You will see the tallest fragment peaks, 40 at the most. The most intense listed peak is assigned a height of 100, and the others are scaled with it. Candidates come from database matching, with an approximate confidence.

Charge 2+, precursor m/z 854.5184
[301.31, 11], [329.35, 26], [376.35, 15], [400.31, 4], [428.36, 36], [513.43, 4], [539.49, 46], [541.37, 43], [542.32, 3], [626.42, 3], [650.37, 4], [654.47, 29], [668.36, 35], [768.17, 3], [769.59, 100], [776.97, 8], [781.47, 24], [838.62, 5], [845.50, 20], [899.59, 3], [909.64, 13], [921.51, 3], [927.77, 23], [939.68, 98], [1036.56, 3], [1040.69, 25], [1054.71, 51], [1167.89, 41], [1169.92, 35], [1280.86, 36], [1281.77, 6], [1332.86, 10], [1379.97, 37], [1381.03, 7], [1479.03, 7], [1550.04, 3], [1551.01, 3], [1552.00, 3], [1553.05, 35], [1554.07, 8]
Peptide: [TMT6plex]-VVLLDSAIEYK[TMT6plex]
How sure: 99%
Mass error: -0.1 ppm
Share of listed intensity explained: 92%
Backbone bonds with an ion: 9 of 10
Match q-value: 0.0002
Source protein: T-complex protein 1 subunit gamma (PAPYR_254, A0ABQ8UV95)
Residues: 249-259
Observed mass: 1707.022 Da
Order not fixed by the main ion series: S6-A7
Peak annotations: 376.35 -> y1, 539.49 -> y2, 668.36 -> y3, 781.47 -> y4, 939.68 -> y6, 1054.71 -> y7, 1167.89 -> y8, 1280.86 -> y9, 1379.97 -> y10, 329.35 -> b1, 428.36 -> b2, 541.37 -> b3, 654.47 -> b4, 769.59 -> b5, 927.77 -> b7, 1040.69 -> b8, 1169.92 -> b9, 1332.86 -> b10, 650.37 -> y3-H2O, 921.51 -> y6-H2O, 1036.56 -> y7-H2O, 838.62 -> b6-H2O, 909.64 -> b7-H2O, 301.31 -> a1, 400.31 -> a2, 513.43 -> a3, 626.42 -> a4, 899.59 -> a7, 845.50 -> precursor-H2O²⁺, 542.32 -> b3 13C, 1281.77 -> y9 13C, 1381.03 -> y10 13C

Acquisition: This one is from Paratrimastix pyriformis. The sample: material: cells; tmt channels: differential centrifugation subcellular fractions (LOPIT). Protease: trypsin. The spectra come from Orbitrap Fusion, and fragmentation was by CID. Fragments were measured at unit resolution, so match them within 0.5 m/z.